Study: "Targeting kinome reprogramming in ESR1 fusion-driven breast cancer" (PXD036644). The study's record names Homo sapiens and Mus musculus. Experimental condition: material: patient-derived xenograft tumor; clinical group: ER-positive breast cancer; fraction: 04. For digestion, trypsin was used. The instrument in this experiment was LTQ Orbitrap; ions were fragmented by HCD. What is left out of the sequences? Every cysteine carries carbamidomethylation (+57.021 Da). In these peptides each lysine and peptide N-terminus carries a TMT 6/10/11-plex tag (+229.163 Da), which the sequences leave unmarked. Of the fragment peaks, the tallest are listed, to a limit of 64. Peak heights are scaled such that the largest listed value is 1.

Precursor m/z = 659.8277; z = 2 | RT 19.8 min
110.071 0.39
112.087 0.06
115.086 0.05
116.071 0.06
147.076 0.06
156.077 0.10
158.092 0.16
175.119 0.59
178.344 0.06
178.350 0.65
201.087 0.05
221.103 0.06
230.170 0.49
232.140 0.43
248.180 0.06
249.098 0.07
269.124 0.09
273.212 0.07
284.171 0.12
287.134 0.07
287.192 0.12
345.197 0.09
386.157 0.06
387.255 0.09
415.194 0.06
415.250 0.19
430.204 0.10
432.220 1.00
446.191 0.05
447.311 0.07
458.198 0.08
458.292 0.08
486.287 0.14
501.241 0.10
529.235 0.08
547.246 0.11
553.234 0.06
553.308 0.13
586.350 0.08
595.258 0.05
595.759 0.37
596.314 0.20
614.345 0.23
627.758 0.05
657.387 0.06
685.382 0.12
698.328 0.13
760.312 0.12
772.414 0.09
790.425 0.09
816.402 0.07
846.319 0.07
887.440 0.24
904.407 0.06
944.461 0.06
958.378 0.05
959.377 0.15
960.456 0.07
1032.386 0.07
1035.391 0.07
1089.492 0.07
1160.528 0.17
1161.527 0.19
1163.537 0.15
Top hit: GQAQASN[+0.9840]GAER [0.99]
PTMs: deamidation on N7; Theoretical neutral mass: 1317.6476 Da; Precursor error: -5.1 ppm; Intensity explained: 44%; Backbone bonds with an ion: 9 of 10; Precursor neutral mass: 1317.641 Da; Stretches of unproven order: A9-E10
Assigned peaks:
ion	m/z
immonium R-NH3	112.087
y1-NH3	158.092
y1	175.119
cleaved tag	230.170
y2-NH3	287.134
b1	287.192
a2	387.255
y4-NH3	415.194
b2	415.250
y4	432.220
a3	458.292
b3	486.287
y5-H2O	529.235
y5	547.246
a4	586.350
b4	614.345
a5	657.387
b5	685.382
b6	772.414
b7	887.440
y9	904.407
b8	944.461